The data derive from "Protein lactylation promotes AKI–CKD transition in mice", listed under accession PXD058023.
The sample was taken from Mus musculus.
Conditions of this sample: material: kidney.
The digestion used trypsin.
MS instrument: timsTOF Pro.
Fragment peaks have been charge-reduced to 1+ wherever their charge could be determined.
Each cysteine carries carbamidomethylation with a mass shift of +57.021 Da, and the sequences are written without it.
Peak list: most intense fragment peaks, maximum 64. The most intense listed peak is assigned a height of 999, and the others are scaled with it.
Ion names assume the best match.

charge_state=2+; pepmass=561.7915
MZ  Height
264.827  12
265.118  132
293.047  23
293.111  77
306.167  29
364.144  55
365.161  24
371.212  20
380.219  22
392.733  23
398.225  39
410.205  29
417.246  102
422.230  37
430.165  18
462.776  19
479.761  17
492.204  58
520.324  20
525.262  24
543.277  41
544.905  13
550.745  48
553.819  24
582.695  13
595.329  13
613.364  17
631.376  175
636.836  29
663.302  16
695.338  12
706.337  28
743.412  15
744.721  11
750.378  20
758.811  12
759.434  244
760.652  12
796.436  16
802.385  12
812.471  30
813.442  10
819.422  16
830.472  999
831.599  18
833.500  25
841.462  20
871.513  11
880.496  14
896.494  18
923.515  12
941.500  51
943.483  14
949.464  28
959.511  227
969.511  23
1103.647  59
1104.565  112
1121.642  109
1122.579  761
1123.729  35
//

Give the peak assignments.
mz,ion
417.246,y3
631.376,y4
759.434,y5
380.219,y5^2+
830.472,y6
959.511,y7
293.111,b2
364.144,b3
492.204,b4
706.337,b5
819.422,b6
613.364,y4-H2O
371.212,y5-H2O^2+
812.471,y6-H2O
813.442,y6-NH3
941.500,y7-H2O
802.385,b6-NH3
265.118,a2
1122.579,precursor
543.277,EAQK(hib) internal

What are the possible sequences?
YEAQK(hib)LER (90%)